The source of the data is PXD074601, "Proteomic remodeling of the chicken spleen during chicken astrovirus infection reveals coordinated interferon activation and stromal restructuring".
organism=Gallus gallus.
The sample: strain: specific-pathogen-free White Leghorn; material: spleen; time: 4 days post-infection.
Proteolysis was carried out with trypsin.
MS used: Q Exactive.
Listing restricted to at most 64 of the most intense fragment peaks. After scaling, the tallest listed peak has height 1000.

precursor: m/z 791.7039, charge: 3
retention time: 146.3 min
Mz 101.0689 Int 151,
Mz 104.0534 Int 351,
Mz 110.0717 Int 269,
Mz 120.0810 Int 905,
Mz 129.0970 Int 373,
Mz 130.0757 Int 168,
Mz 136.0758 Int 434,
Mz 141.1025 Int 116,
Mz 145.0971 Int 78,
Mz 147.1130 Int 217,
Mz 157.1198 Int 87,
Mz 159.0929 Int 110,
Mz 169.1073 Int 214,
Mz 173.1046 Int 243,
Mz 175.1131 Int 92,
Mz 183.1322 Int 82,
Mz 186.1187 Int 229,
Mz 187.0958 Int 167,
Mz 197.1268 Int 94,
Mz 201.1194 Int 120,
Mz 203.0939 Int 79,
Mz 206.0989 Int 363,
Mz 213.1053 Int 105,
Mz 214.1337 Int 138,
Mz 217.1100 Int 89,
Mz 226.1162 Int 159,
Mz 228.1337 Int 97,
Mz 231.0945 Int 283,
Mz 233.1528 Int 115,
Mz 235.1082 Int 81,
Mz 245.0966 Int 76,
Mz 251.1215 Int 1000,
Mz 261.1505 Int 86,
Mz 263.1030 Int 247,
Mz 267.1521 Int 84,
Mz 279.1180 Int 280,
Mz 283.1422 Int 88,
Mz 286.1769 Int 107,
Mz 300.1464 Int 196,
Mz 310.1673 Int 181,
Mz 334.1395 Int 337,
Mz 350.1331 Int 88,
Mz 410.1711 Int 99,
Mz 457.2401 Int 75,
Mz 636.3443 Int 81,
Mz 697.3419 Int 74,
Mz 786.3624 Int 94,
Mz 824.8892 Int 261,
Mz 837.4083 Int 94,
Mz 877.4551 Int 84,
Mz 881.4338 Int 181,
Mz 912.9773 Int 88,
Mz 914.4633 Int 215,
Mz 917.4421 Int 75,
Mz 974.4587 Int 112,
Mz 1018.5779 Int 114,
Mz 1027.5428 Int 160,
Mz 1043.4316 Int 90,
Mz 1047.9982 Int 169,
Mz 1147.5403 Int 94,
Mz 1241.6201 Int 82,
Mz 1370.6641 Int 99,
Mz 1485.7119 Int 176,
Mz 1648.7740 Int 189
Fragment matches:
mz,ion
147.1130,y1 +K
457.2401,y3 +FY
786.3624,y6 +EEA
914.4633,y7 +K
1027.5428,y8 +I
1241.6201,y10 +DV
1370.6641,y11 +E
1485.7119,y12 +D
1648.7740,y13 +Y
824.8892,y13^2
881.4338,y14^2 +L
974.4587,y16^2 +DA
1047.9982,y17^2 +F
279.1180,b2 +MF
251.1215,a2
235.1082,int(FD-CO)
263.1030,int(FD)
334.1395,int(FDA)
410.1711,int(FFD)
104.0534,M immonium
120.0810,F immonium
136.0758,Y immonium
Suggested sequence: MFFDALYDEDVIKEEAFYK
ID confidence: firm
Modified residues: none; Elemental formula: C112H157N21O34S; Theoretical neutral mass: 2372.0923 Da; Matched intensity: 50%; Backbone bonds with an ion: 12 of 18; Source protein: Eukaryotic translation initiation factor 4 gamma 1 (EIF4G1, A0A8V0Z8Y0); Residues: 1592-1610; Measured neutral mass: 2372.090 Da